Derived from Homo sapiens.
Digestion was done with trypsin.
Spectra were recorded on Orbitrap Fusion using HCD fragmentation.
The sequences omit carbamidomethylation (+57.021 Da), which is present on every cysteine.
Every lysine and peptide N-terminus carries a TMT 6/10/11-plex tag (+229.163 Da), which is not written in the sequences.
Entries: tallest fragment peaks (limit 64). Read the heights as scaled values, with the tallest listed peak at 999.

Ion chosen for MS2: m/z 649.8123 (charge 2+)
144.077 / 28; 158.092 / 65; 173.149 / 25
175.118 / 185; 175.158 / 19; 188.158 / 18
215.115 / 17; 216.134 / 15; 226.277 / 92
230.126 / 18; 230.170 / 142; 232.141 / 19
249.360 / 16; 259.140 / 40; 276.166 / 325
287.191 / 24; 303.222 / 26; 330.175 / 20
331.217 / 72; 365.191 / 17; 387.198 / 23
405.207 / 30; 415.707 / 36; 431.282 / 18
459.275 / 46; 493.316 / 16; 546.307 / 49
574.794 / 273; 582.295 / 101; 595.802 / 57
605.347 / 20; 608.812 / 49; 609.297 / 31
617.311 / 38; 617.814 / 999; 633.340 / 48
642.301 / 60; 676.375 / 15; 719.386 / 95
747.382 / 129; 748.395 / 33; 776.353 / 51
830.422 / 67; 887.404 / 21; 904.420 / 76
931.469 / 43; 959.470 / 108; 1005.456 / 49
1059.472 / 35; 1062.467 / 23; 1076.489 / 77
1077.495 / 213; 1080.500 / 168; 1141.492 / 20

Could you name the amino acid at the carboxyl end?
R, that is, arginine.

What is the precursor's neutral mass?
1297.610 Da, from (m/z − 1.00728) × 2.

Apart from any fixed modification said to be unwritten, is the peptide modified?
Yes, this peptide carries oxidation on M6.

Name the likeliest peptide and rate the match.
TQSSNM[Oxidation]ETR
Probability: 99%
Alternatives: none

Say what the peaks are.
158.092 = y1-17; 175.118 = y1; 230.170 = cleaved tag; 259.140 = y2-17; 276.166 = y2; 303.222 = a1; 331.217 = b1; 387.198 = y3-18; 405.207 = y3; 431.282 = a2; 459.275 = b2; 546.307 = b3; 605.347 = a4; 617.814 = p-64^2; 633.340 = b4; 719.386 = a5; 747.382 = b5; 776.353 = y7-64; 830.422 = b6-64; 1005.456 = b7-18

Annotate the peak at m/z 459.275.
That's b2 at m/z 459.275, in other words the first 2 residues (TQ), charge 1+.

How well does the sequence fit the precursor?
Against the calculated m/z of 649.8140, the error is -2.7 ppm.